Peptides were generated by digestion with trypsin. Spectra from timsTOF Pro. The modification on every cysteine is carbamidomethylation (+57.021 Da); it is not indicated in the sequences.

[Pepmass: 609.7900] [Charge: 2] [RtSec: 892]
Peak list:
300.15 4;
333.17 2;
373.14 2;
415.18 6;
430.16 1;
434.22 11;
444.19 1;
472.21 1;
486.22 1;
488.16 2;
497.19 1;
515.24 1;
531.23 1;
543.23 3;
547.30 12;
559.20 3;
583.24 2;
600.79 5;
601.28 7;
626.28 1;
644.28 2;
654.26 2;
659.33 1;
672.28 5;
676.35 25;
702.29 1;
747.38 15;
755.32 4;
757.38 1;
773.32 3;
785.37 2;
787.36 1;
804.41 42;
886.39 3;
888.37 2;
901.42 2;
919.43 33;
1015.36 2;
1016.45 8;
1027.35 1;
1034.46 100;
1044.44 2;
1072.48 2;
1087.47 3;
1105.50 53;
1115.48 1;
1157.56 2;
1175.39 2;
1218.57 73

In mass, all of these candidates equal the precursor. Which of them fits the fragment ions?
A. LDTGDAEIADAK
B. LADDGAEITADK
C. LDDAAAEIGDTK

LADDGAEITADK, labeled B.

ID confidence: secure
Peak labels:
  333.17 y3
  434.22 y4
  547.30 y5
  676.35 y6
  747.38 y7
  804.41 y8
  919.43 y9
  1034.46 y10
  1105.50 y11
  300.15 b3
  415.18 b4
  472.21 b5
  543.23 b6
  672.28 b7
  785.37 b8
  1072.48 b11
  901.42 y9-H2O
  1016.45 y10-H2O
  1087.47 y11-H2O
  654.26 b7-H2O
  644.28 a7
  600.79 p-H2O²⁺
  601.28 p-NH3²⁺
  1218.57 p